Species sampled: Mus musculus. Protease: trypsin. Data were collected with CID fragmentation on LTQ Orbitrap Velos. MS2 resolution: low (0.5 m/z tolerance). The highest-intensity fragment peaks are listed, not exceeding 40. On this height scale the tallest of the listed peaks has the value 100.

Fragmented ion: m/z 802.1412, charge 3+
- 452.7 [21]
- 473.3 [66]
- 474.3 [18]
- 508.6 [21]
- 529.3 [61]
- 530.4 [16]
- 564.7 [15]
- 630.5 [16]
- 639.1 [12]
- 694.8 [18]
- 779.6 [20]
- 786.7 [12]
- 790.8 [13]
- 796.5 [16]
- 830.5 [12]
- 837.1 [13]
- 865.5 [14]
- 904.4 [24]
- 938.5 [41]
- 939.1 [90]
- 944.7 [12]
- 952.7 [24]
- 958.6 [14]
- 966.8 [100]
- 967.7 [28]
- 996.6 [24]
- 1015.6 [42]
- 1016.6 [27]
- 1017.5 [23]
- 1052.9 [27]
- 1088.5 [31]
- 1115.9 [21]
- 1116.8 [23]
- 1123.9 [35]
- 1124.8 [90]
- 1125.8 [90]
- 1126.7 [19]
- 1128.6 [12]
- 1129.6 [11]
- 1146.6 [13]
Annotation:
* 473.3 = y2
* 474.3 = y2 13C
* 529.3 = b3
* 530.4 = b3 13C
* 639.1 = b10++
* 779.6 = y10++
* 796.5 = precursor-H2O+++
* 830.5 = y3
* 904.4 = b7
* 938.5 = y13++
* 958.6 = y4
* 966.8 = b14++
* 1015.6 = y5
* 1016.6 = y5 13C
* 1052.9 = y15++
* 1128.6 = y6
* 1129.6 = y6 13C
Match: (tmt)-ALDFGNGLQMLGQK(tmt)PK(tmt)
P(correct): 0.99
Other contenders: -
Elemental formula: C100[13C]12H185N24[15N]3O28S | Theoretical neutral mass: 2403.3917 Da | Bond coverage: 9 of 15 | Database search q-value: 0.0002 | Organism: Mus musculus | Order not shown by the fragments: L2-D3, F4-N6, L8-M10, P15-K16